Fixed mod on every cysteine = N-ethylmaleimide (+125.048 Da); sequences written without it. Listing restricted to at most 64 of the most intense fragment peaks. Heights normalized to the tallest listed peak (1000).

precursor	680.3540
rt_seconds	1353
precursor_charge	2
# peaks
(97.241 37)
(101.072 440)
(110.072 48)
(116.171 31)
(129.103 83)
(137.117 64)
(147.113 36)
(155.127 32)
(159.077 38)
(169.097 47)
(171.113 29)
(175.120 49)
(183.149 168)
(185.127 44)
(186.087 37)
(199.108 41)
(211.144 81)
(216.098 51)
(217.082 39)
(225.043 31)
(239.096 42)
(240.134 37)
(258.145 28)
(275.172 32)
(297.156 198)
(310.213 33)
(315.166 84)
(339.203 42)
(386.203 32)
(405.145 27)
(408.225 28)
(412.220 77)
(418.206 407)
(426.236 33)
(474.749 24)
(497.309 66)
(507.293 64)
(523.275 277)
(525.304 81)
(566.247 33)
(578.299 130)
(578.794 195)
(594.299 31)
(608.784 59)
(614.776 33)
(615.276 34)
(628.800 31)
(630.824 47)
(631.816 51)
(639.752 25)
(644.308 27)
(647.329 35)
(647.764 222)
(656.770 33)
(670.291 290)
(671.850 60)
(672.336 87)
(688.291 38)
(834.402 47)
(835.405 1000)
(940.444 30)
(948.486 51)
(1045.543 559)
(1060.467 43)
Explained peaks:
| m/z | ion |
|---|---|
| 185.127 | y_1 +R(+10) |
| 386.203 | y_4 +GSG |
| 594.299 | y_6 +HA |
| 835.405 | y_9 +PGS |
| 418.206 | y_9^2 |
| 948.486 | y_10 +I |
| 474.749 | y_10^2 |
| 1045.543 | y_11 +P |
| 523.275 | y_11^2 |
| 630.824 | y_13^2 +SQ |
| 315.166 | b_3 +VSQ |
| 412.220 | b_4 +P |
| 525.304 | b_5 +I |
| 578.299 | y_12-H2O^2 |
| 578.794 | y_12-NH3^2 |
| 169.097 | b_2-H2O |
| 297.156 | b_3-H2O |
| 507.293 | b_5-H2O |
| 497.309 | a_5 |
| 183.149 | int. PI-CO |
| 211.144 | int. PI |
| 216.098 | int. SQ |
| 339.203 | int. QPI |
| 426.236 | int. SQPI |
| 101.072 | Imm-Q |
| 110.072 | Imm-H |
Match: VSQPIPGSHAGSGR(+10) (prob. 99%)
PTMs: a heavy SILAC label on R14; Backbone bonds with an ion: 7 of 13; Precursor neutral mass: 1358.693 Da; Stretches of unproven order: S2-Q3, P6-S8, H9-A10, G11-G13

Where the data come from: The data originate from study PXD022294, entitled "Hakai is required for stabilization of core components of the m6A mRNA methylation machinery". Species of origin: Drosophila melanogaster. Sample conditions: strain: S2R+; material: cells; silac mix: Hakai knockdown (heavy) vs lacZ control knockdown (light), forward. The protein sample was treated with trypsin for digestion. Spectra were acquired by HCD fragmentation; the instrument was Q Exactive Plus.